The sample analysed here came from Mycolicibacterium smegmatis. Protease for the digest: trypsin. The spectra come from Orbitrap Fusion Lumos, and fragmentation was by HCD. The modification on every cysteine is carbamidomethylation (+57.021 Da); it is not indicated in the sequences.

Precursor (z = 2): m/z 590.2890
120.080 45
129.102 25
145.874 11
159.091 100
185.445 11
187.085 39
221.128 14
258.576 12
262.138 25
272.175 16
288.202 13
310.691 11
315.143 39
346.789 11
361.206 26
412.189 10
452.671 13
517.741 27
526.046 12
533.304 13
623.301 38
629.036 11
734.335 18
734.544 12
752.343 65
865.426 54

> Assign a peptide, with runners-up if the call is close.
GAWLEFDVDK
Certainty: confident
Close rivals: none close

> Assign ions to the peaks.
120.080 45 imm. F
129.102 25 y1-H2O
145.874 11 ?
159.091 100 imm. W
185.445 11 ?
187.085 39 ?
221.128 14 ?
258.576 12 ?
262.138 25 y2
272.175 16 ?
288.202 13 ?
310.691 11 ?
315.143 39 b3
346.789 11 ?
361.206 26 y3
412.189 10 ?
452.671 13 ?
517.741 27 y8-NH3^2
526.046 12 ?
533.304 13 ?
623.301 38 y5
629.036 11 ?
734.335 18 y6-H2O
734.544 12 ?
752.343 65 y6
865.426 54 y7

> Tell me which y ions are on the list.
y2, y3, y5, y6 and y7.

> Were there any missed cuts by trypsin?
No site was missed.